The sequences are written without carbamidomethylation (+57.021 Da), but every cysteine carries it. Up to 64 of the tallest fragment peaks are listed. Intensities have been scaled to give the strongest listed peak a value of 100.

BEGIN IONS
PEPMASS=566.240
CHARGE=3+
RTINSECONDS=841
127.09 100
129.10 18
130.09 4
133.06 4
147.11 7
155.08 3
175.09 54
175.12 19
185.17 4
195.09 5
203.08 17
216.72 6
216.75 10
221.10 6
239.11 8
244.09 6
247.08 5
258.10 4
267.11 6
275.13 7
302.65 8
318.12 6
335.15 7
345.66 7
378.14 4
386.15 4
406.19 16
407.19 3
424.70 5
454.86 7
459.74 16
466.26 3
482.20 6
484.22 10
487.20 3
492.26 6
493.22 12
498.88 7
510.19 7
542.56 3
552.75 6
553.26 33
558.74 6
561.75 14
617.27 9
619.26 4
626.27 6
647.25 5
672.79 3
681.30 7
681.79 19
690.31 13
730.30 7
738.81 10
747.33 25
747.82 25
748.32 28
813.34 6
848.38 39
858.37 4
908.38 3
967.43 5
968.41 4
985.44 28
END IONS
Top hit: AMDQEHHTGHFACR, 99%
Mods: only the fixed ones; Monoisotopic mass: 1695.6994 Da; Intensity explained: 66%; Bond coverage: 12 of 13; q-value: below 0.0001; Source protein: Four and A half lim domains (A0A068Y1Z9); Residues: 270-283; Order not shown by the fragments: D3-Q4
What each peak is: 175.12: y1, 335.15: y2, 406.19: y3, 553.26: y4, 690.31: y5, 345.66: y5++, 747.33: y6, 848.38: y7, 424.70: y7++, 985.44: y8, 493.22: y8++, 561.75: y9++, 626.27: y10++, 747.82: y12++, 498.88: y12+++, 813.34: y13++, 542.56: y13+++, 203.08: b2, 681.79: b12++, 730.30: y6-NH3, 967.43: y8-H2O, 968.41: y8-NH3, 484.22: y8-H2O++, 552.75: y9-H2O++, 617.27: y10-H2O++, 681.30: y11-H2O++, 738.81: y12-H2O++, 175.09: a2, 195.09: int GH, 221.10: int HT-H2O, 239.11: int HT, 244.09: int DQ, 247.08: int MD, 267.11: int EH, 275.13: int HH, 510.19: int DQEH, 748.32: y12++ isotope

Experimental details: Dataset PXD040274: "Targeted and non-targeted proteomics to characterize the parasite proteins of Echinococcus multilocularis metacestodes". Sample from Echinococcus multilocularis. Sample details: material: metacestode vesicle tissue; method: nanoLC C18, Q Exactive, data-dependent label-free. The protein sample was treated with trypsin for digestion. Spectra were acquired by HCD fragmentation.